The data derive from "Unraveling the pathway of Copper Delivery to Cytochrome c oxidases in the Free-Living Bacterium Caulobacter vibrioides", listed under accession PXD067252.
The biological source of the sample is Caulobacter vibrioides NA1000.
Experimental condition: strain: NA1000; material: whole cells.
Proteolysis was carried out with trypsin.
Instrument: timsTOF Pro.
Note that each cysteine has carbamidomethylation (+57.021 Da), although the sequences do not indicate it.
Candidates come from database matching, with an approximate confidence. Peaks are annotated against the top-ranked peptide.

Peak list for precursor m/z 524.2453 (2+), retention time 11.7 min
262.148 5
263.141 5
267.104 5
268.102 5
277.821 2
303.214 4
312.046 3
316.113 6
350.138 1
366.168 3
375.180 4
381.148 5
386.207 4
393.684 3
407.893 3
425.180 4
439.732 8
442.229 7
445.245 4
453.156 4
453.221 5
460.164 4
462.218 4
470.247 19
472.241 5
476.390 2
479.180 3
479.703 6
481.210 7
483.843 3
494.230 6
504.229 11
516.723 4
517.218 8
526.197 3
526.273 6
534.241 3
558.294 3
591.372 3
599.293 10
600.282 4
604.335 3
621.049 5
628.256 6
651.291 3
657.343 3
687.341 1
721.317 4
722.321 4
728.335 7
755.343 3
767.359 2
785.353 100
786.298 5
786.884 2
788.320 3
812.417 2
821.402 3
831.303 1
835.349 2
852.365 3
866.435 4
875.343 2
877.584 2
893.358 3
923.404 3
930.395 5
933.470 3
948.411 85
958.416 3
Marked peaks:
y(2) +SR: 262.15
y(4) +HA: 470.25
y(5) +E: 599.29
y(6) +E: 728.34
y(7) +G: 785.35
y(8) +Y: 948.41
b(2) +VY: 263.14
y(4)-NH3: 453.22
y(8)-H2O: 930.40
int(GEE): 316.11
int(EHAS): 425.18
int(YGEE): 479.18
ID: VYGEEHASR (99%)
PTMs: none | Theoretical neutral mass: 1046.4781 Da | Intensity explained: 53% | Bond coverage: 6 of 8 | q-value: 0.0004 | Protein: Ribosomal RNA small subunit methyltransferase H (rsmH, B8H0A2) | Position in protein: 145-153 | Species: Caulobacter vibrioides